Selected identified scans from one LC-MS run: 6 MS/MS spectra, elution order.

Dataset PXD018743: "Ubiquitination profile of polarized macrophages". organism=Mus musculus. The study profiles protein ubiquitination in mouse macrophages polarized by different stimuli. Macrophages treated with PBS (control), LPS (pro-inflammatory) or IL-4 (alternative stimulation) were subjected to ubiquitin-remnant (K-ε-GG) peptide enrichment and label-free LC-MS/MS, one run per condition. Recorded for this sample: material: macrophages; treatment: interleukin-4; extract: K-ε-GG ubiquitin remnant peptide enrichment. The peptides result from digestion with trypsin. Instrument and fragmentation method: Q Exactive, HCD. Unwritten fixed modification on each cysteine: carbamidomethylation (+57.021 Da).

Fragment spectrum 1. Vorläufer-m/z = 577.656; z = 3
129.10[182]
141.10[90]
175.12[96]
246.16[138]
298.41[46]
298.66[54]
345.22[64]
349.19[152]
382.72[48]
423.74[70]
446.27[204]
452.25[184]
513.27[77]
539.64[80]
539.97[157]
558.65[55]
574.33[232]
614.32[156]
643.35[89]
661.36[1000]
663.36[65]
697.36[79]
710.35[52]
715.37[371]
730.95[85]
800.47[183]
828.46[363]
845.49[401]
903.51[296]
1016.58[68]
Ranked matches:
- RVEQTTLK(gg)SQTVAR: very strong, 99%
Share of listed intensity explained: 74% | Protein match: TBC1 domain family member 13 (Tbc1d13, Q8R3D1)
Fragment ions: y1 +R (175.12) | y2 +A (246.16) | y3 +V (345.22) | y4 +T (446.27) | y5 +Q (574.33) | y6 +S (661.36) | y7 +K(gg) (903.51) | y7^2+ (452.25) | y8 +L (1016.58) | b4 (513.27) | b5 +T (614.32) | b6 +T (715.37) | b7 +L (828.46) | b10^2+ +K(gg)SQ (643.35) | b5-H2O^2+ (298.66) | b6-H2O (697.36) | b6-H2O^2+ (349.19) | a7 (800.47)

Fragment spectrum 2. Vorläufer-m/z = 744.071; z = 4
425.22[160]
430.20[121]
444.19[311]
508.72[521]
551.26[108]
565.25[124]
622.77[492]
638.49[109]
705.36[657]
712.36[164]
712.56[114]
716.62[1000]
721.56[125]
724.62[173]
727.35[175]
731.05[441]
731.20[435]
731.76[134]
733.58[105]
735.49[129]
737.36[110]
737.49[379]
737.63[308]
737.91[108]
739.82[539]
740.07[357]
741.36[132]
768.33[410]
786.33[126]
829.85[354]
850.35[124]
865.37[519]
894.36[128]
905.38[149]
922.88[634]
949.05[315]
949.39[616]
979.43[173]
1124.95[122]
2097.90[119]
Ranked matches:
- KFQGEHCEIDASK(gg)TCYHGNGDSYR: strong, 90%
Share of listed intensity explained: 48% | Protein match: Urokinase-type plasminogen activator (Plau, P06869)
Fragment ions: y3 +SYR (425.22) | y7 (768.33) | y8 +H (905.38) | y12^2+ (786.33) | y13^2+ +S (829.85) | y14^2+ +A (865.37) | y15^2+ +D (922.88) | y16^2+ +I (979.43) | y23^3+ (949.05) | b6 (727.35) | b7^2+ +C (444.19) | b8^2+ +E (508.72) | b9^2+ +I (565.25) | b10^2+ +D (622.77) | b21^3+ (850.35) | parent-NH3^4+ (739.82) | parent-NH3^4+ 13C (740.07)

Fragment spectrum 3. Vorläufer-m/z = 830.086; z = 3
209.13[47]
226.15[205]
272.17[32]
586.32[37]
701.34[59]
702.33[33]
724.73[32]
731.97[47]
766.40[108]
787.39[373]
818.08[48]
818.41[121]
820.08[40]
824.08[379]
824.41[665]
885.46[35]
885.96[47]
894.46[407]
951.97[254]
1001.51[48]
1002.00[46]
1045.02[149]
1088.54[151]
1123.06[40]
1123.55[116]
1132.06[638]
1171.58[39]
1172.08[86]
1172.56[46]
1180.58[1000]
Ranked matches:
- KPSSSVDQQGFQCGQK(gg)ALRPR: strong, 90%
Share of listed intensity explained: 92% | Protein match: Urokinase-type plasminogen activator (Plau, P06869)
Fragment ions: y2 +PR (272.17) | y12^2+ (766.40) | y14^2+ +QQ (894.46) | y15^2+ +D (951.97) | y16^2+ +V (1001.51) | y17^2+ +S (1045.02) | y18^2+ +S (1088.54) | y19^2+ +S (1132.06) | y20^2+ +P (1180.58) | y20^3+ (787.39) | b2 +KP (226.15) | b6 (586.32) | b7 +D (701.34) | y14-NH3^2+ (885.96) | y19-H2O^2+ (1123.06) | y19-NH3^2+ (1123.55) | y20-H2O^2+ (1171.58) | y20-NH3^2+ (1172.08) | b2-NH3 (209.13) | parent-H2O^3+ (824.08) | parent-NH3^3+ (824.41)

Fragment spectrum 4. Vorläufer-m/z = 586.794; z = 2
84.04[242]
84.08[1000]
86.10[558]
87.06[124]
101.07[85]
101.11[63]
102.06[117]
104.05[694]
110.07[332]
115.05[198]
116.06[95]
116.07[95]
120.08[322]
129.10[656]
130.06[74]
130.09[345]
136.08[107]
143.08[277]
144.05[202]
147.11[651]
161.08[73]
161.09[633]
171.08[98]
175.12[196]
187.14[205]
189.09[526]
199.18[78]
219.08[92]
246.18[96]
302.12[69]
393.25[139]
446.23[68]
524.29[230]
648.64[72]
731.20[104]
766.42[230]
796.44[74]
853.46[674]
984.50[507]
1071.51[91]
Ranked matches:
- TSMSK(gg)MFVK: very strong, 99%
Share of listed intensity explained: 67% | Protein match: Sarcoplasmic/endoplasmic reticulum calcium ATPase 2 (Atp2a2, O55143)
Fragment ions: y1 +K (147.11) | y2 +V (246.18) | y3 +F (393.25) | y4 +M (524.29) | y5 +K(gg) (766.42) | y6 +S (853.46) | y7 +M (984.50) | b2 +TS (189.09) | y1-H2O (129.10) | y1-NH3 (130.09) | b2-H2O (171.08) | b3-H2O (302.12) | a2 (161.09) | int(SM) (219.08) | immonium K-NH3 (84.08) | immonium K (101.11) | immonium M (104.05) | immonium F (120.08)

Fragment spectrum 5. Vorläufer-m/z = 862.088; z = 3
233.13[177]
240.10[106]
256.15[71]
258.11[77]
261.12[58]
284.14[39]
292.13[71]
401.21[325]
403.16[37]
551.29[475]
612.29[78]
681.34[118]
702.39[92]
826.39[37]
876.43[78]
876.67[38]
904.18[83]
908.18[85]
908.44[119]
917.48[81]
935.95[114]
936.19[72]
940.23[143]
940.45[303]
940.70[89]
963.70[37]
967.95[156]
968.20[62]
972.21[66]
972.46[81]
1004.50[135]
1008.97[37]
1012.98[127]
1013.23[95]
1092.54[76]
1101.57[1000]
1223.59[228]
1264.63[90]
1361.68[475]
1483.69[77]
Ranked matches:
- TGK(gg)PEAQGGPWPYPSSQTQQAVR: strong, 90%
Share of listed intensity explained: 69% | Protein match: Disabled homolog 2 (Dab2, P98078)
Fragment ions: y6 (702.39) | y8 +SQ (917.48) | y9 +S (1004.50) | y10 +P (1101.57) | y10^2+ (551.29) | y11 +Y (1264.63) | y12 +P (1361.68) | y12^2+ (681.34) | y20^2+ (1092.54) | b3 +TGK(gg) (401.21) | b7 (826.39) | b9 +GG (940.45) | b11 +PW (1223.59) | b11^2+ (612.29) | b13 +PY (1483.69) | int(PY-CO) (233.13) | int(PW-CO) (256.15) | int(PY) (261.12) | int(PW) (284.14)

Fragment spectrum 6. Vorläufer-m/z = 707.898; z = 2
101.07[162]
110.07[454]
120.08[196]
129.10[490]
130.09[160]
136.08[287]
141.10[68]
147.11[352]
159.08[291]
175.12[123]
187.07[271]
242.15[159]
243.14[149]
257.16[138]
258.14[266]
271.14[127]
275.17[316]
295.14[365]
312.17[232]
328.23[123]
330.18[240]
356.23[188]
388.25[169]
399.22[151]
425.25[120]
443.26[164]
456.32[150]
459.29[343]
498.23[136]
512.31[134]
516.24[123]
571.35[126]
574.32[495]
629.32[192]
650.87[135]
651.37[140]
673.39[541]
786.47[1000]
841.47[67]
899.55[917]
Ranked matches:
- DASK(gg)ILVDALQK: very strong, 99%
Share of listed intensity explained: 77% | Protein match: Renin receptor (Atp6ap2, Q9CYN9)
Fragment ions: y1 +K (147.11) | y2 +Q (275.17) | y3 +L (388.25) | y4 +A (459.29) | y5 +D (574.32) | y6 +V (673.39) | y7 +L (786.47) | y8 +I (899.55) | y9^2+ +K(gg) (571.35) | b2 +DA (187.07) | b4 +SK(gg) (516.24) | b5 +I (629.32) | b7 +LV (841.47) | y1-H2O (129.10) | y1-NH3 (130.09) | y2-H2O (257.16) | y2-NH3 (258.14) | b4-H2O (498.23) | a2 (159.08) | int(LQ) (242.15) | int(SK(gg)-H2O) (312.17) | int(K(gg)I-CO) (328.23) | int(SK(gg)) (330.18) | int(K(gg)I) (356.23) | int(LVDA) (399.22) | int(SK(gg)I-H2O) (425.25) | int(SK(gg)I) (443.26) | immonium Q (101.07)